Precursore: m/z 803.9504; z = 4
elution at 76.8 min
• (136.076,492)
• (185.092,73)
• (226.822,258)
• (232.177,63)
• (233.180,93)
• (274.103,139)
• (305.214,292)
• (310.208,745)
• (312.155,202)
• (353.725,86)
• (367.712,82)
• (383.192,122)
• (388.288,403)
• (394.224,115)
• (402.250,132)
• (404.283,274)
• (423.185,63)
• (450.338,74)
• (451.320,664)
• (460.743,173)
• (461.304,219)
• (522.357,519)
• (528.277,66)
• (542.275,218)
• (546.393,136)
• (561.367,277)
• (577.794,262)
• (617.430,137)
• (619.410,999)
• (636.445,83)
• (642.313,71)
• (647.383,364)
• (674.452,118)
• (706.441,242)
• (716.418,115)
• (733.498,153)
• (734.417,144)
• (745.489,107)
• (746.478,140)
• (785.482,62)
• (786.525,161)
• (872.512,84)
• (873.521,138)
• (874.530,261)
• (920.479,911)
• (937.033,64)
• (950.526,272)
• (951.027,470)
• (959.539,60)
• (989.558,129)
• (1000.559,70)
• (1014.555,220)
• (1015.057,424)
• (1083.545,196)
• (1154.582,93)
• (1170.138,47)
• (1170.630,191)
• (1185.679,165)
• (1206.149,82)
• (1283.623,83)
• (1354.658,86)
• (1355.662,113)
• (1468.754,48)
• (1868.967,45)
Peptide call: (tmtpro)-VGWSADYAEALK(tmtpro)QPVDAPSPAK(tmtpro) [secure]
Modifications: a TMTpro tag on the N-terminus, a TMTpro tag on K12 and a TMTpro tag on K22
Elemental formula: C128[13C]21H233N29[15N]6O42
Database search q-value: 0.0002
Precursor neutral mass: 3211.772 Da
Order not fixed by the main ion series: A5-D6, P14-V15
Explained peaks:
• (136.076,492) immonium Y
• (185.092,73) int(PS)
• (226.822,258) n/a
• (232.177,63) n/a
• (233.180,93) n/a
• (274.103,139) int(SAD)
• (305.214,292) tag ion
• (310.208,745) y3 2+
• (312.155,202) int(PVD)
• (353.725,86) y4 2+
• (367.712,82) n/a
• (383.192,122) int(PVDA)
• (388.288,403) n/a
• (394.224,115) n/a
• (402.250,132) y5 2+
• (404.283,274) b1
• (423.185,63) n/a
• (450.338,74) n/a
• (451.320,664) y1
• (460.743,173) n/a
• (461.304,219) b2
• (522.357,519) y2
• (528.277,66) n/a
• (542.275,218) n/a
• (546.393,136) int(LK(tmtpro))
• (561.367,277) int(K(tmtpro)Q)
• (577.794,262) n/a
• (617.430,137) int(ALK(tmtpro))
• (619.410,999) y3
• (636.445,83) n/a
• (642.313,71) n/a
• (647.383,364) b3
• (674.452,118) int(LK(tmtpro)Q)
• (706.441,242) y4
• (716.418,115) n/a
• (733.498,153) n/a
• (734.417,144) b4
• (745.489,107) int(ALK(tmtpro)Q)
• (746.478,140) n/a
• (785.482,62) y5-H2O
• (786.525,161) n/a
• (872.512,84) n/a
• (873.521,138) y11 2+
• (874.530,261) y6
• (920.479,911) b6
• (937.033,64) n/a
• (950.526,272) b12 2+
• (951.027,470) b12 2+ isotope
• (959.539,60) n/a
• (989.558,129) y7
• (1000.559,70) n/a
• (1014.555,220) b13 2+
• (1015.057,424) b13 2+ isotope
• (1083.545,196) b7
• (1154.582,93) b8
• (1170.138,47) b16 2+
• (1170.630,191) n/a
• (1185.679,165) y9
• (1206.149,82) n/a
• (1283.623,83) b9
• (1354.658,86) b10
• (1355.662,113) b10 isotope
• (1468.754,48) n/a
• (1868.967,45) n/a

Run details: Enzyme used for proteolysis: trypsin. Tandem mass spectra were obtained on Orbitrap Fusion Lumos.